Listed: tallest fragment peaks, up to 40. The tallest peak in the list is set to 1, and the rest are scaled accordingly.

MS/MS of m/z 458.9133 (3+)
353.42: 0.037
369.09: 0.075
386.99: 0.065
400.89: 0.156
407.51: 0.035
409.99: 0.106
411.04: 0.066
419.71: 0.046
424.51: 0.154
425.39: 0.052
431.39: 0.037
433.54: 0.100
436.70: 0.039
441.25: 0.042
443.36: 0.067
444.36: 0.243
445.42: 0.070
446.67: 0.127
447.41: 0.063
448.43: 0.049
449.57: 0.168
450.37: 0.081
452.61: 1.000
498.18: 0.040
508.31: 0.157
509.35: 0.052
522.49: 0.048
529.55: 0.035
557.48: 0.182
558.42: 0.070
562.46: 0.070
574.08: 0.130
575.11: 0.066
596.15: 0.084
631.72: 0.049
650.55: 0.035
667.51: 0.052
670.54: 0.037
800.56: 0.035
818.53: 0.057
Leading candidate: SRGDSDSLLPLSK (prob. 0.85)
Molecular formula: C57H99N17O22
Precursor error: +2.2 ppm
Share of listed intensity explained: 48%
Backbone bonds with an ion: 3 of 12
Residues the ladder does not order: S1-S7, P10-K13
Peak labels: b_7 2+ = 353.42; b_8-H2O 2+ = 400.89; b_8 2+ = 409.99; y_4 = 444.36; y_4 isotope = 445.42; precursor-H2O 3+ = 452.61; y_5 = 557.48; y_5 isotope = 558.42; y_6 = 670.54; b_8 = 818.53

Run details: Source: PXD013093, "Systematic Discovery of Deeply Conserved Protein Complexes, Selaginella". Sample: Selaginella moellendorffii. Sample conditions: run type: fraction series; material: green tissue; extract: native protein extract, size exclusion chromatography; fraction: SEC fraction 05. enzyme=trypsin. Mass spectrometer used: Orbitrap Fusion Lumos. Low-resolution MS/MS; allow 0.5 m/z on fragment masses.